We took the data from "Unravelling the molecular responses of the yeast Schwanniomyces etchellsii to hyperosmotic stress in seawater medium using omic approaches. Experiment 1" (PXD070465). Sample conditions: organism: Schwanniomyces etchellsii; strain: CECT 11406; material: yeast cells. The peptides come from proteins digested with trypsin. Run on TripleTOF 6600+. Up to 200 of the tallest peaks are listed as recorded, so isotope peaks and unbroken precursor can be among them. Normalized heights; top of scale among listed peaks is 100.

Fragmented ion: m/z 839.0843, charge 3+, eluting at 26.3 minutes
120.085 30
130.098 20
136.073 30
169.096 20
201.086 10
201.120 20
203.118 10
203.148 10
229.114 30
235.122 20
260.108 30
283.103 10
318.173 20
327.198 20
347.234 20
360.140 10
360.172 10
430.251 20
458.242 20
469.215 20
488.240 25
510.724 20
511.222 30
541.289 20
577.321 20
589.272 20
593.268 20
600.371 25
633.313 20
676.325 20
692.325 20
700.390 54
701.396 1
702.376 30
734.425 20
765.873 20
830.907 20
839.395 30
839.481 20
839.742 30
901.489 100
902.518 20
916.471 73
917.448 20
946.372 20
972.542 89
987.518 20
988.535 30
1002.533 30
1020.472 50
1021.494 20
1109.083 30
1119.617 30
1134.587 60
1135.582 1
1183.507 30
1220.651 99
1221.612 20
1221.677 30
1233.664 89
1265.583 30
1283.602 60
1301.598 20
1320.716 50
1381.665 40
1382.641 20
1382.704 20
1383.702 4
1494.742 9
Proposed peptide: ALGYKDEENYVVFATDPNAALSK, very likely, 90%
Mods: none; Elemental formula: C113H171N27O38; Calculated monoisotopic mass: 2514.2278 Da; Error: +1.3 ppm; Matched intensity: 25%; Cleavages seen: 8 of 22; Precursor neutral mass: 2514.231 Da
What each peak is: 201.120 y(4)-NH3++, 347.234 y(3), 700.390 y(7), 701.396 y(7) isotope, 916.471 y(9), 987.518 y(10), 1020.472 b(9), 1134.587 y(11), 1135.582 y(11) isotope, 1183.507 b(10), 1233.664 y(12), 1265.583 b(11)-NH3, 1381.665 b(12)